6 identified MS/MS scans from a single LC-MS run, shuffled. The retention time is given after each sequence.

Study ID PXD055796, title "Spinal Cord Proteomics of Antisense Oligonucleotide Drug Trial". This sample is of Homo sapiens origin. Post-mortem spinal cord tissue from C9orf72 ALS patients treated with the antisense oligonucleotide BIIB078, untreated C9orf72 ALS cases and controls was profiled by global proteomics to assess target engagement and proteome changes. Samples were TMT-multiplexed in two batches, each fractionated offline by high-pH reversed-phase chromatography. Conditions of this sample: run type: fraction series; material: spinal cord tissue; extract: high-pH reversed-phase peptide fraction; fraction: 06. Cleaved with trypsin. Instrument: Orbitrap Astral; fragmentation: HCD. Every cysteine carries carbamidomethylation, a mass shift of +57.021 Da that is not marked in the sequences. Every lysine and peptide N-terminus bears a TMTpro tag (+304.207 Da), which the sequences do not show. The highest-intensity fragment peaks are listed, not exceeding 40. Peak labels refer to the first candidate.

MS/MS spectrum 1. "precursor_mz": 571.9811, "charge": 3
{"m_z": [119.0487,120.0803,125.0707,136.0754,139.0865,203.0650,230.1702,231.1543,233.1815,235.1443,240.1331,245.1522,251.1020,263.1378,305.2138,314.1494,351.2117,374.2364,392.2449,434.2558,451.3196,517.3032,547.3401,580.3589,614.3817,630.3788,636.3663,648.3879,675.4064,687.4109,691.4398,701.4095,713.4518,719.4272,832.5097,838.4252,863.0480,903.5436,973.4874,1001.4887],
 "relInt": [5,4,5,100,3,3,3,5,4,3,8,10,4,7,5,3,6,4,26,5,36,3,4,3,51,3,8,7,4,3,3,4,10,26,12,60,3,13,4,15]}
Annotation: 451.3196 -> y1; 614.3817 -> y2; 713.4518 -> y3; 392.2449 -> b1; 636.3663 -> b3; 838.4252 -> b5; 1001.4887 -> b6; 973.4874 -> a6; 203.0650 -> int(SD); 235.1443 -> int(YV-CO); 263.1378 -> int(YV); 120.0803 -> imm(F); 136.0754 -> imm(Y); 305.2138 -> intact tag
Candidate: SPFSDYVYK
Confidence in the match: 99%
Eluted at 8.2 min

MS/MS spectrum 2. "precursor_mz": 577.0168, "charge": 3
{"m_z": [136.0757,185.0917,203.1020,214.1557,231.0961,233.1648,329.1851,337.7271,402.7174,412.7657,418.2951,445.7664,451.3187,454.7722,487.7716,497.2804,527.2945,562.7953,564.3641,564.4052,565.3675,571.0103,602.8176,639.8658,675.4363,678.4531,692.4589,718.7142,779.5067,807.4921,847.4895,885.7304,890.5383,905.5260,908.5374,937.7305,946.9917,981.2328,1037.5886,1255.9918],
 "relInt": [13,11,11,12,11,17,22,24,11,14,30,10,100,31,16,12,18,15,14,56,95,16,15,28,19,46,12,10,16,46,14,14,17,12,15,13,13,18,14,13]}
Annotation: 451.3187 -> y1; 564.4052 -> y2; 692.4589 -> y3; 418.2951 -> b1; 565.3675 -> b2; 678.4531 -> b3; 807.4921 -> b4; 908.5374 -> b5; 1037.5886 -> b6; 675.4363 -> y3-NH3; 905.5260 -> y5-NH3; 890.5383 -> b5-H2O; 571.0103 -> precursor-H2O+++; 203.1020 -> int(ET-CO); 231.0961 -> int(ET)
Candidate: LFLETEQLK
Confidence in the match: 99%
Eluted at 10.8 min

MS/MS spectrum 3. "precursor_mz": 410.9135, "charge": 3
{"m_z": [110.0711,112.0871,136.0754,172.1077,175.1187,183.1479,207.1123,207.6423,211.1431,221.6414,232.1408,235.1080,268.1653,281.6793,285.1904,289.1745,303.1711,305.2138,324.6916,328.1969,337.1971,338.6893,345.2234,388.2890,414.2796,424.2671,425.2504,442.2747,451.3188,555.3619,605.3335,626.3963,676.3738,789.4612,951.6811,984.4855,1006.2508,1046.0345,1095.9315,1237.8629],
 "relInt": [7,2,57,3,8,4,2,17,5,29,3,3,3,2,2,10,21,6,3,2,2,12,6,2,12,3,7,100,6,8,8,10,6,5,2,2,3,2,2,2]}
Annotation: 175.1187 -> y1; 232.1408 -> y2; 345.2234 -> y3; 555.3619 -> y5; 626.3963 -> y6; 442.2747 -> b1; 221.6414 -> b1++; 605.3335 -> b2; 303.1711 -> b2++; 676.3738 -> b3; 338.6893 -> b3++; 789.4612 -> b4; 328.1969 -> y3-NH3; 424.2671 -> y4-H2O; 425.2504 -> y4-NH3; 414.2796 -> a1; 183.1479 -> int(LP-CO); 207.1123 -> int(YA-CO); 211.1431 -> int(LP); 235.1080 -> int(YA); 268.1653 -> int(PLG); 110.0711 -> imm(H); 112.0871 -> imm(R-NH3); 136.0754 -> imm(Y); 305.2138 -> intact tag
Candidate: HYALPLGR
Confidence in the match: 99%
Eluted at 3.4 min

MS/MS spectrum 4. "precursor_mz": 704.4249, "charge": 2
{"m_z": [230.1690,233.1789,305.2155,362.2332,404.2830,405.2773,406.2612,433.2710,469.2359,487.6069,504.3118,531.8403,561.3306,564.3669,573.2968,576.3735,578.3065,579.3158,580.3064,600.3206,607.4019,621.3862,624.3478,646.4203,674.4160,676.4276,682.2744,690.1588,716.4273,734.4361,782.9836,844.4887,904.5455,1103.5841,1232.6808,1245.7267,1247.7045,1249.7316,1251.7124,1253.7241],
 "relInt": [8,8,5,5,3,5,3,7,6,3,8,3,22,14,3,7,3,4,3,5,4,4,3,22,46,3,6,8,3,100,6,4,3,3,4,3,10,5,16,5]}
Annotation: 564.3669 -> y2; 621.3862 -> y3; 734.4361 -> y4; 904.5455 -> y6; 362.2332 -> b1; 433.2710 -> b2; 504.3118 -> b3; 561.3306 -> b4; 674.4160 -> b5; 844.4887 -> b7; 716.4273 -> y4-H2O; 405.2773 -> a2; 646.4203 -> a5; 305.2155 -> intact tag
Candidate: GAAGLP(ox)GP(ox)K
Confidence in the match: 90%
Eluted at 2.4 min

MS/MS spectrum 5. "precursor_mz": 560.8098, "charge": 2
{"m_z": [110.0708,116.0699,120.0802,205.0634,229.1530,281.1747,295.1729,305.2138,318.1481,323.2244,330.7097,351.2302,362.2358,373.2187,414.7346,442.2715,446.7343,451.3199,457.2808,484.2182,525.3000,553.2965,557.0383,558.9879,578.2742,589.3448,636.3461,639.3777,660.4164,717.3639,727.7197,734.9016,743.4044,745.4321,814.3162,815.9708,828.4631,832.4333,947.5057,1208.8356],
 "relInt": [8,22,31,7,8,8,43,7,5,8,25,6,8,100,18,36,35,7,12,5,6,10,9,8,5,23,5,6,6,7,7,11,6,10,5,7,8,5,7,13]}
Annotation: 116.0699 -> y1; 229.1530 -> y2; 442.2715 -> b1; 589.3448 -> b2; 745.4321 -> b4; 373.2187 -> b4++; 446.7343 -> b5++; 828.4631 -> b5-CH4SO; 660.4164 -> a3; 205.0634 -> int(GM(ox)); 318.1481 -> int(GM(ox)L); 110.0708 -> imm(H); 120.0802 -> imm(F); 305.2138 -> intact tag
Candidate: HFVGM(ox)LP
Confidence in the match: 98%
Eluted at 5.4 min

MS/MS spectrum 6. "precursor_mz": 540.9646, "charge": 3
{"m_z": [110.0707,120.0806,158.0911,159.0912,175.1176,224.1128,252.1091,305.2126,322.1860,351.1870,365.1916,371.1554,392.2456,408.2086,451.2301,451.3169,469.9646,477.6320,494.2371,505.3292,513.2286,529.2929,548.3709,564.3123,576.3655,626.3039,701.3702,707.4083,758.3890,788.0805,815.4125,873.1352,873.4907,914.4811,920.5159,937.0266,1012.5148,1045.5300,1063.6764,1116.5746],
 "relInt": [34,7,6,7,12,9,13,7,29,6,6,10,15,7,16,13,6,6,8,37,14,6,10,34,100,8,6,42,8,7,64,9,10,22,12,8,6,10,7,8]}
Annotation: 175.1176 -> y1; 322.1860 -> y2; 451.2301 -> y3; 564.3123 -> y4; 701.3702 -> y5; 351.1870 -> y5++; 758.3890 -> y6; 815.4125 -> y7; 408.2086 -> y7++; 914.4811 -> y8; 1045.5300 -> y9; 1116.5746 -> y10; 392.2456 -> b1; 505.3292 -> b2; 576.3655 -> b3; 707.4083 -> b4; 920.5159 -> b7; 529.2929 -> b8++; 158.0911 -> y1-NH3; 548.3709 -> a3; 252.1091 -> int(GGH); 365.1916 -> int(GGHL); 110.0707 -> imm(H); 120.0806 -> imm(F); 305.2126 -> intact tag
Candidate: SLAMVGGHLEFR
Confidence in the match: 99%
Eluted at 7.3 min